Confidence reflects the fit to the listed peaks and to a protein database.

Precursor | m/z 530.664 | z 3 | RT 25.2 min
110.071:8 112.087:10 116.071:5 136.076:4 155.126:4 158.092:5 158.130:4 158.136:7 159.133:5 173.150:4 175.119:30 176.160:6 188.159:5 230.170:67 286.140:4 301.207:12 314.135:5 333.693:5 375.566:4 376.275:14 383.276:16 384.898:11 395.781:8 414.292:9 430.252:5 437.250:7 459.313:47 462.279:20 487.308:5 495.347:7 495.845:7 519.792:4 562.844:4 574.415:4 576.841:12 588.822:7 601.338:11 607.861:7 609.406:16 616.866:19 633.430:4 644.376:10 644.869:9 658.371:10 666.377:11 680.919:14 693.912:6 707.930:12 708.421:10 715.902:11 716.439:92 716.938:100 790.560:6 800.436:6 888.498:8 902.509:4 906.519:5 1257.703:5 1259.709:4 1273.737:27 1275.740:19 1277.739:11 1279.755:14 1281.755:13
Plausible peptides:
- [Acetyl]-GDVEK[TMT6plex]GK[TMT6plex]K[TMT6plex] (very likely)
Mods: acetylation on the N-terminus, a TMT 6/10/11-plex tag on K5, a TMT 6/10/11-plex tag on K7 and a TMT 6/10/11-plex tag on K8; Backbone bonds with an ion: 5 of 7; Residues the ladder does not order: G1-D2, G6-K7
Peaks accounted for:
cleaved tag 230.17
a3 286.14
b3 314.14
y1 376.28
y3^2 395.78
y6^3 459.31
y4^2 574.42
b7^2 607.86
y3 790.56
b5 800.44

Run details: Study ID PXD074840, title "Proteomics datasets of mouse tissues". The analysed material came from Mus musculus. Recorded for this sample: strain: C57BL/6N; sex: male and female mixed in TMT set. The peptides come from proteins digested with trypsin. Setup: Orbitrap Exploris 240, HCD.